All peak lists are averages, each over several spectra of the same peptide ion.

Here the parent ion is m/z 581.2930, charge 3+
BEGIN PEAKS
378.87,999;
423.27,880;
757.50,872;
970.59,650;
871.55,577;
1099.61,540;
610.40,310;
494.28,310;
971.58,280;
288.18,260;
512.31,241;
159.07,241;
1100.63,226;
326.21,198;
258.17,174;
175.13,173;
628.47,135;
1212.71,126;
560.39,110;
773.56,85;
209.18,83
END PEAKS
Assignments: 423.27 -> y3 +FEK; 378.87 -> y6(2+) +PHV; 970.59 -> y8 +VD; 1099.61 -> y9 +E; 1212.71 -> y10 +L; 258.17 -> y2-H2O; 512.31 -> b5-H2O; 871.55 -> y7 or b8; 971.58 -> y8 isotope; 1100.63 -> y9 isotope
Likeliest peptide: EIESALEVDPHVFEK
Match confidence: firm
Not ruled out: none
Formula: C78H120N18O27 | Cleavages seen: 5 of 14 | Residues whose order the peaks leave open: E1-A5, V8-D9, P10-V12, F13-K15

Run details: The sample comes from Zea mays. The peptide ions were fragmented by HCD. Fragment m/z values are accurate only to about 0.5.